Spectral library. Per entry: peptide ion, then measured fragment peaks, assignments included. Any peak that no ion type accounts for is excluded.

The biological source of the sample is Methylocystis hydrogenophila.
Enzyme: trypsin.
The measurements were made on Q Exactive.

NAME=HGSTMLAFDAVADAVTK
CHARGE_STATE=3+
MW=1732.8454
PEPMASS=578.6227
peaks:
120.081;100% Imm-F
129.102;18% y1-H2O
130.086;4% y1-NH3
143.118;15% int(AV-CO)
147.113;13% y1
157.133;8% int(LA-CO)
159.077;5% int(DA-CO)
171.113;14% int(AV)
185.129;8% int(LA)
187.071;11% int(DA)
191.118;9% int(AF-CO)
201.125;6% y4-NH3²⁺
219.113;11% int(AF)
230.150;4% y2-H2O
235.106;8% int(FD-CO)
248.161;23% y2
258.108;16% int(ADA)
263.102;32% int(FD)
286.139;10% int(DAV)
314.148;12% b6²⁺
334.140;22% int(AFD)
347.230;4% y3
349.669;4% b7²⁺
357.177;13% int(DAVA)
418.268;14% y4
496.196;4% b5-H2O
514.206;36% b5
533.293;17% y5
599.299;4% a6
604.330;63% y6
609.281;8% b6-H2O
627.290;51% b6
670.333;9% a7
680.316;7% b7-H2O
698.328;69% b7
703.399;32% y7
774.436;28% y8
845.400;8% b8
889.463;32% y9
960.421;18% b9
1031.458;14% b10
1036.528;11% y10
END
Probability correct: 99%

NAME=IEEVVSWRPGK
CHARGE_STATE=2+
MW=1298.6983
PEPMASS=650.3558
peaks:
102.056;6% Imm-E
129.102;13% y1-H2O
130.087;4% y1-NH3
147.113;11% y1
159.093;4% Imm-W
201.125;16% int(EV-CO)
215.139;55% a2
229.120;10% int(EV)
243.134;80% b2
259.092;13% int(EE)
301.187;20% y3
340.152;5% int(EEV-H2O)
358.162;13% int(EEV)
372.176;72% b3
443.250;11% a4
457.231;6% int(EEVV)
457.292;12% y4
464.775;5% y8²⁺
471.245;24% b4
520.290;9% y9-H2O²⁺
529.293;17% y9²⁺
584.808;7% y10-H2O²⁺
593.814;12% y10²⁺
643.369;24% y5
730.399;84% y6
829.468;100% y7
928.539;34% y8
999.528;10% b8
1057.580;54% y9
1186.621;13% y10
END
Probability correct: 99%

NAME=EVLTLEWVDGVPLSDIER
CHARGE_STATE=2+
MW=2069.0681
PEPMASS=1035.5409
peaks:
159.092;3% Imm-W
175.119;15% y1
187.145;4% int(LT-CO)
201.124;8% a2
215.140;8% int(LT)
229.118;12% b2
243.134;2% int(LE)
324.190;2% b3-H2O
342.202;6% b3
344.182;3% int(TLE)
417.247;9% y3
425.240;19% b4-H2O
443.250;10% b4
457.265;6% int(LTLE)
514.262;2% y4-H2O
538.324;12% b5-H2O
556.332;2% b5
619.301;3% y5
667.369;12% b6-H2O
685.380;11% b6
829.440;100% y7
853.445;6% b7-H2O
871.454;7% b7
928.508;8% y8
985.529;40% y9
1026.530;2% p-H2O²⁺
1100.558;51% y10
1142.564;2% b10
1199.626;44% y11
1385.708;46% y12
1496.750;3% y13-H2O
1514.744;31% y13
1627.822;13% y14
1728.890;6% y15
END
Probability correct: 99%

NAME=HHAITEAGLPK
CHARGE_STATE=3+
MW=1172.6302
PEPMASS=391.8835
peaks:
84.045;12% Imm-E-H2O
84.081;9% Imm-K-NH3
86.097;61% Imm-L/I
102.055;18% Imm-E
110.072;16% Imm-H
129.102;14% y1-H2O
130.086;5% y1-NH3
147.113;9% y1
173.585;2% b3²⁺
187.144;42% int(IT-CO)
203.102;9% int(TE-CO)
209.104;4% int(HA)
213.086;3% int(TE-H2O)
215.139;8% int(IT)
226.155;14% y2-H2O
230.126;2% b4²⁺
231.098;7% int(TE)
244.166;100% y2
247.130;2% a2
271.645;16% b5-H2O²⁺
275.125;44% b2
280.651;7% b5²⁺
328.151;38% b3-H2O
336.167;7% b6-H2O²⁺
345.173;3% b6²⁺
346.162;35% b3
357.249;4% y3
359.155;2% int(TEAG)
371.683;2% b7-H2O²⁺
414.272;18% y4
431.252;4% a4
459.246;21% b4
485.308;28% y5
542.283;10% b5-H2O
560.292;4% b5
596.342;6% y6-H2O
614.352;14% y6
671.325;3% b6-H2O
689.338;6% b6
697.385;2% y7-H2O
715.396;11% y7
END
Probability correct: 99%